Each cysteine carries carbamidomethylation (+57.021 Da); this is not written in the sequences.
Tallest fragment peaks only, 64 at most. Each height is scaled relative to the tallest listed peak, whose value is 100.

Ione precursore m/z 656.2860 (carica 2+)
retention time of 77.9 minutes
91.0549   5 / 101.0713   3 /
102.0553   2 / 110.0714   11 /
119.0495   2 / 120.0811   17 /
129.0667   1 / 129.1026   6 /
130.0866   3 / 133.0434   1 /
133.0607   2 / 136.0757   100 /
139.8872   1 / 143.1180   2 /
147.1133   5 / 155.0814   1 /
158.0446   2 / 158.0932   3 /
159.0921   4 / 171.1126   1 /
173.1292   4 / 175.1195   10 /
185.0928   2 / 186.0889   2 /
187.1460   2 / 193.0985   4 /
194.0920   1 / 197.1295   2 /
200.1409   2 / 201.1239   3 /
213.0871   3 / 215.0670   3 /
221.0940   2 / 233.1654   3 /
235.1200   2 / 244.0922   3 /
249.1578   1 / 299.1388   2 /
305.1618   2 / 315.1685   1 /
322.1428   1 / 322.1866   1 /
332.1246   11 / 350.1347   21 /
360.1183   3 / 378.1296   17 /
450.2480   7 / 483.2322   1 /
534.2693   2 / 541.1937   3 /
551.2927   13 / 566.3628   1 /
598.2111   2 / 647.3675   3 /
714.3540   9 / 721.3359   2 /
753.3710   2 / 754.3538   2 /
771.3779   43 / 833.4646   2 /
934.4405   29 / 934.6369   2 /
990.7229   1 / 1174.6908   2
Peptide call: [+27.9949]-EGYYGYTGAFR
Probability correct: 0.90
Mods: formylation on the N-terminus | Monoisotopic mass: 1310.5568 Da | Intensity explained: 75% | Backbone bonds with an ion: 9 of 10 | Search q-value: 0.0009
What each peak is:
91.0549   5 = ? / 101.0713   3 = internal GA-CO /
102.0553   2 = imm E / 110.0714   11 = ? /
119.0495   2 = ? / 120.0811   17 = imm F /
129.0667   1 = internal GA / 129.1026   6 = ? /
130.0866   3 = ? / 133.0434   1 = ? /
133.0607   2 = ? / 136.0757   100 = imm Y /
139.8872   1 = ? / 143.1180   2 = ? /
147.1133   5 = ? / 155.0814   1 = ? /
158.0446   2 = b(1) / 158.0932   3 = y(1)-NH3 /
159.0921   4 = ? / 171.1126   1 = ? /
173.1292   4 = ? / 175.1195   10 = y(1) /
185.0928   2 = ? / 186.0889   2 = ? /
187.1460   2 = ? / 193.0985   4 = internal GY-CO /
194.0920   1 = ? / 197.1295   2 = ? /
200.1409   2 = ? / 201.1239   3 = ? /
213.0871   3 = ? / 215.0670   3 = b(2) /
221.0940   2 = internal GY / 233.1654   3 = ? /
235.1200   2 = ? / 244.0922   3 = ? /
249.1578   1 = ? / 299.1388   2 = ? /
305.1618   2 = y(2)-NH3 / 315.1685   1 = ? /
322.1428   1 = ? / 322.1866   1 = y(2) /
332.1246   11 = ? / 350.1347   21 = a(3) /
360.1183   3 = b(3)-H2O / 378.1296   17 = b(3) /
450.2480   7 = y(4) / 483.2322   1 = ? /
534.2693   2 = y(5)-NH3 / 541.1937   3 = b(4) /
551.2927   13 = y(5) / 566.3628   1 = ? /
598.2111   2 = b(5) / 647.3675   3 = ? /
714.3540   9 = y(6) / 721.3359   2 = ? /
753.3710   2 = y(7)-H2O / 754.3538   2 = y(7)-NH3 /
771.3779   43 = y(7) / 833.4646   2 = ? /
934.4405   29 = y(8) / 934.6369   2 = ? /
990.7229   1 = ? / 1174.6908   2 = ?

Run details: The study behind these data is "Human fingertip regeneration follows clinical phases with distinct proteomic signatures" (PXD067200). The sample was sourced from Homo sapiens. Sample conditions: material: wound fluid; clinical group: fingertip amputation wound; treatment: silicone finger cap. For digestion, trypsin was used. Data were collected on Q Exactive HF.